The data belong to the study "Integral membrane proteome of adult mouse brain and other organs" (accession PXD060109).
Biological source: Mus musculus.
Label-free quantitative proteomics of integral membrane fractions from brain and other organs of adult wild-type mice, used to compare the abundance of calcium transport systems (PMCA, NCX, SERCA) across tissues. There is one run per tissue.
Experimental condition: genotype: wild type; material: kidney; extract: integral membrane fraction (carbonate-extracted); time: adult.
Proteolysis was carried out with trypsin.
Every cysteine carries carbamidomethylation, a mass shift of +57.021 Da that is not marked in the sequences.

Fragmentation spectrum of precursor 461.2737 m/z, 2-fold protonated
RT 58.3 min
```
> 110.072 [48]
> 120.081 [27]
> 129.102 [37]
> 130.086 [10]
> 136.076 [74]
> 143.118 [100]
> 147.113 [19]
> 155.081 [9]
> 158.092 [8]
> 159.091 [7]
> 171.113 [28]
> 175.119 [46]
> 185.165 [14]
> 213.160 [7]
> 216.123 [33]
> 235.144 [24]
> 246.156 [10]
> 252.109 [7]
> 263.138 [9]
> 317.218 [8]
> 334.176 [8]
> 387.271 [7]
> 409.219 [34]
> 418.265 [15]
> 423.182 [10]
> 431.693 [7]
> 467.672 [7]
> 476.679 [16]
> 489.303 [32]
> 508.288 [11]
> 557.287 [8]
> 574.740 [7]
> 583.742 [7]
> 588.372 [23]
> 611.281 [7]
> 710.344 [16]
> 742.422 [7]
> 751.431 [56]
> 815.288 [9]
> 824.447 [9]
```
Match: AVYVATGLK
Match confidence: 99%
PTMs: none
Error: -0.3 ppm
Matched intensity: 54%
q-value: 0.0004
Source protein: Calcium uptake protein 3, mitochondrial (Micu3, Q9CTY5)
Protein positions: 454-462
Species: Mus musculus
Assignments:
143.118,a2
136.076,imm(Y)
751.431,y7
129.102,y1-H2O
489.303,y5
171.113,b2
235.144,int(VY-CO)
588.372,y6
147.113,y1
418.265,y4
130.086,y1-NH3
263.138,int(VY)
317.218,y3
334.176,b3